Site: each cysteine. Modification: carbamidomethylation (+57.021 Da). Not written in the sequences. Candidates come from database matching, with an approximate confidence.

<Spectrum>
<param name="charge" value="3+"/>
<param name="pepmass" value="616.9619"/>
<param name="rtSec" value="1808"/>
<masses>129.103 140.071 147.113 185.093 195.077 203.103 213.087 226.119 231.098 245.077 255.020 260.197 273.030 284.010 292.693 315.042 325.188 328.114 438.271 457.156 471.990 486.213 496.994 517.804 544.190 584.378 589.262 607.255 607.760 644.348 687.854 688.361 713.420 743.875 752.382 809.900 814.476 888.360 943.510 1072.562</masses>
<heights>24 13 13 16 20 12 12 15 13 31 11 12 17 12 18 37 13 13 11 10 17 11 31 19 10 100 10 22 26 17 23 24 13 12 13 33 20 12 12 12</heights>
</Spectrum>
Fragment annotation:
147.113	y1
260.197	y2
584.378	y5
292.693	y5²⁺
713.420	y6
814.476	y7
943.510	y8
1072.562	y9
644.348	y11²⁺
687.854	y12²⁺
752.382	y13²⁺
809.900	y14²⁺
231.098	b2
129.103	y1-H2O
743.875	y13-NH3²⁺
213.087	b2-H2O
328.114	b3-H2O
457.156	b4-H2O
544.190	b5-H2O
888.360	b8-H2O
203.103	a2
226.119	internal PQ
245.077	internal DE
325.188	internal PQV
438.271	internal PQVL
688.361	y12²⁺ M+1
Call: ETDESSKEETEPQVLK
Assignment confidence: high, 99%
Alternatives: nothing close
Modified residues: none | Elemental formula: C76H125N19O34 | Intensity explained: 65% | Bonds covered: 11 of 15 | Source protein: tRNA (guanine(6)-N(2))-methyltransferase THUMP3 (THUMPD3, Q9BV44) | Protein positions: 211-226 | Measured neutral mass: 1847.864 Da

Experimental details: Sample organism: Homo sapiens. Dissociation method: HCD.